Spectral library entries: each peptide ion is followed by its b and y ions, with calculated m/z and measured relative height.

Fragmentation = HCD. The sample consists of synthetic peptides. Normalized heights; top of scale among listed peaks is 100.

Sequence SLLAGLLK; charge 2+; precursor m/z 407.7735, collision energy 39
147.113 68 y1
201.123 69 b2
260.197 100 y2
314.207 4 b3
373.281 13 y3
430.302 42 y4
501.340 61 y5
614.424 49 y6
727.508 1 y7

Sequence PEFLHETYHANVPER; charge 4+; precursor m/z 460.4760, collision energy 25
175.119 13 y1
201.111 12 y3++
227.103 12 b2
250.645 1 y4++
304.162 4 y2
312.661 21 b5++
343.185 3 y6++
374.171 9 b3
377.182 9 b6++
385.514 26 b9+++
401.214 100 y3
409.193 14 b10+++
411.714 8 y7++
427.706 4 b7++
447.207 87 b11+++
451.550 16 y11+++
480.230 18 b12+++
487.255 8 b4
489.244 6 y12+++
493.246 4 y8++
500.283 18 y4
509.237 3 b8++
538.267 26 y13+++
543.770 13 y9++
577.767 22 b9++
581.281 40 y14+++
608.291 26 y10++
613.285 8 b10++
614.326 29 y5
624.314 3 b5
670.307 22 b11++
676.821 6 y11++
685.363 12 y6
719.841 5 b12++
733.363 3 y12++
822.422 1 y7
854.404 2 b7
1017.468 3 b8

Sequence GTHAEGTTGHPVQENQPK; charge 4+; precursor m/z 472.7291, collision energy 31
147.113 17 y1
159.076 23 b2
244.166 95 y2
296.135 98 b3
327.646 9 b7++
367.172 66 b4
425.202 11 b13+++
468.216 44 b14+++
470.248 57 y8++
475.210 14 b10++
486.267 38 y4
496.215 35 b5
538.778 22 y9++
548.917 10 b16+++
553.237 35 b6
567.289 43 y10++
573.270 36 b12++
615.310 63 y5
617.812 100 y11++
637.300 12 b13++
696.847 21 y13++
701.821 11 b14++
743.368 64 y6
842.437 14 y7
939.489 96 y8

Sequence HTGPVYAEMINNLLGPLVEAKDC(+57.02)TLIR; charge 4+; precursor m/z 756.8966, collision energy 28
175.119 3 y1
239.114 4 b2
288.203 1 y2
328.164 3 b6++
363.682 8 b7++
401.287 1 y3
428.203 14 b8++
472.262 3 y12+++
488.766 2 y8++
491.269 1 y13+++
492.257 12 b5
493.724 8 b9++
502.335 1 y4
550.266 8 b10++
553.287 2 y9++
602.821 3 y10++
607.287 4 b11++
642.687 1 y17+++
655.320 16 b6
659.363 1 y11++
662.365 4 y5
664.309 24 b12++
680.382 1 y18+++
707.890 20 y12++
720.851 24 b13++
724.062 1 y19+++
726.357 10 b7
736.401 89 y13++
767.076 1 y20+++
777.392 6 y6
777.393 6 b14++
792.943 100 y14++
849.485 21 y15++
855.400 41 b8
905.487 4 y7
906.506 19 y16++
929.491 1 y25+++
960.506 1 b18++
963.527 40 y17++
976.524 5 y8
986.440 32 b9
1020.070 10 y18++
1085.590 5 y19++
1099.524 10 b10
1105.567 7 y9
1150.111 2 y20++
1185.630 1 y21++
1204.635 2 y10
1213.567 3 b11
1327.610 4 b12
1414.772 2 y12
1440.694 1 b13
1471.794 4 y13

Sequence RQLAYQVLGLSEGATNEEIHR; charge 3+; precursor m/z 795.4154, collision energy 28
175.119 26 y1
285.167 2 b2
312.178 29 y2
316.679 5 b5++
342.177 2 y5++
380.709 36 b6++
398.251 7 b3
399.199 7 y6++
425.262 16 y3
430.243 58 b7++
449.723 14 y7++
469.288 21 b4
485.241 10 y8++
486.785 27 b8++
513.752 27 y9++
515.296 88 b9++
554.305 17 y4
571.838 20 b10++
578.273 19 y10++
615.354 16 b11++
621.789 39 y11++
632.352 20 b5
678.331 13 y12++
679.875 4 b12++
683.347 13 y5
706.842 22 y13++
708.386 11 b13++
743.904 3 b14++
760.410 68 b6
763.384 20 y14++
794.428 5 b15++
797.390 35 y6
859.478 97 b7
898.438 56 y7
969.475 26 y8
972.562 52 b8
1026.496 100 y9
1029.584 87 b9
1105.564 8 b20++
1142.668 35 b10
1155.539 41 y10
1229.700 8 b11
1242.571 73 y11
1355.655 10 y12
1358.743 12 b12
1412.676 40 y13
1486.801 5 b14
1525.760 10 y14

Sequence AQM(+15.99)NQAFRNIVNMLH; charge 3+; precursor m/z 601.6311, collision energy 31
156.077 100 y1
200.103 30 b2
269.161 11 y2
347.138 4 b3
400.201 4 y3
498.774 3 y8++
514.244 11 y4
539.248 2 b9++
595.790 2 b10++
607.827 6 y10++
613.313 8 y5
645.325 2 b11++
671.856 3 y11++
728.878 8 y12++
802.395 10 y13++

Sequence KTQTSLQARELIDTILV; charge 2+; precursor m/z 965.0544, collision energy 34
118.086 4 y1
230.150 9 b2
231.170 27 y2
358.208 4 b3
459.256 5 b4
546.288 3 b5
572.309 14 b10++
628.852 30 b11++
685.394 37 b12++
742.907 95 b13++
787.431 6 b7
793.431 100 b14++
849.973 51 b15++
850.483 24 y15++
906.515 20 b16++
1071.641 4 y9
1142.678 8 y10
1256.696 8 b11
1270.737 5 y11
1369.780 7 b12
1484.807 7 b13
1571.900 3 y14